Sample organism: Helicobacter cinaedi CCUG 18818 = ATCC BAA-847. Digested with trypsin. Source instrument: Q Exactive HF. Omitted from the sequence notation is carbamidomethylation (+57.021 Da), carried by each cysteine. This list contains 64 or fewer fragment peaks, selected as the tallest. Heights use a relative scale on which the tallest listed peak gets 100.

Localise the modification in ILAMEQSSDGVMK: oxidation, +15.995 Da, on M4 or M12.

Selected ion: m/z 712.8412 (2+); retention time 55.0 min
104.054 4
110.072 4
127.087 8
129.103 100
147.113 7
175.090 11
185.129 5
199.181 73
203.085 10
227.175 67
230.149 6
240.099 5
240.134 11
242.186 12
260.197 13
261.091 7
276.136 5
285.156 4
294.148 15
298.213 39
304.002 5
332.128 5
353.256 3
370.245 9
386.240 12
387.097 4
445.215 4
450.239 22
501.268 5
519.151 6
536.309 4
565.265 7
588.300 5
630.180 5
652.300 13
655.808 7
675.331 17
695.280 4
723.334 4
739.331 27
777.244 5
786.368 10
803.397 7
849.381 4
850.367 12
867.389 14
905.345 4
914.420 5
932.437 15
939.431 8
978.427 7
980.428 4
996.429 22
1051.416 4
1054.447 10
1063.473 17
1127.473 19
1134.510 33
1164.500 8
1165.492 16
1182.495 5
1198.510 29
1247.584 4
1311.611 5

It is M12, and not M4, that fits y4 at 450.239, y7 at 739.331 and y9 at 996.429. The site turns out to be M12: ILAMEQSSDGVM[Oxidation]K.

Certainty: 0.99
Ions assigned: y1 at 147.113; y2 at 294.148; y4 at 450.239; y5 at 565.265; y6 at 652.300; y7 at 739.331; y8 at 867.389; y9 at 996.429; y10 at 1127.473; y11 at 1198.510; b2 at 227.175; b3 at 298.213; y1-H2O at 129.103; y2-CH4SO at 230.149; y2-H2O at 276.136; y4-CH4SO at 386.240; y5-CH4SO at 501.268; y6-CH4SO at 588.300; y7-CH4SO at 675.331; y8-H2O at 849.381; y8-NH3 at 850.367; y9-CH4SO at 932.437; y9-H2O at 978.427; y10-CH4SO at 1063.473; y11-CH4SO at 1134.510; a2 at 199.181; AM-CO internal at 175.090; LA internal at 185.129; AM internal at 203.085; ME internal at 261.091; AME internal at 332.128; LAME internal at 445.215; immonium M at 104.054